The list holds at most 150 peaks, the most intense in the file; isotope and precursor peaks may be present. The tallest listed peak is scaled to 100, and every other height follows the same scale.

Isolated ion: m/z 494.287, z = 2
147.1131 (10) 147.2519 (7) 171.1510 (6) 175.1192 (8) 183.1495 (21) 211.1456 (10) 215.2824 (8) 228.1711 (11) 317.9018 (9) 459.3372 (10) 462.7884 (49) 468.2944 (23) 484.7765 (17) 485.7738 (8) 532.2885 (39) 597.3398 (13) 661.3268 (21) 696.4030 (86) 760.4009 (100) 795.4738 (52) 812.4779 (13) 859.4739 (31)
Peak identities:
175.1192: y1
211.1456: b2-NH3
228.1711: b2
468.2944: y4-CH4SO
485.7738: precursor-NH3^2
532.2885: y4
597.3398: y5-CH4SO
661.3268: y5
696.4030: y6-CH4SO
760.4009: y6
795.4738: y7-CH4SO
859.4739: y7
Best candidate: KVVEPIM[+15.9949]R
Match probability: 99%
Could also be: none
Modified residues: oxidation on M7
Chemical formula: C43H78N12O12S
Calculated monoisotopic mass: 986.5583 Da
Explained intensity: 73%
Cleavages seen: 5 of 7
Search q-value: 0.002
Neutral mass: 986.559 Da

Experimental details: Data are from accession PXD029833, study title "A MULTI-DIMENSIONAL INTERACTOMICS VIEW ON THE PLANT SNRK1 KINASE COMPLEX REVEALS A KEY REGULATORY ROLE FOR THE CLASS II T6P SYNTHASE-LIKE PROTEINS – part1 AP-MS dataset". The material is from Arabidopsis thaliana. The study maps the protein interaction landscape of the plant SnRK1 kinase complex in Arabidopsis. This part holds affinity purification–mass spectrometry runs of GSrhino-tagged SnRK1 subunits and interactors, expressed in cell cultures or seedlings, with some experiments using DSP cross-linking or digitonin. The enzyme used for digestion was trypsin.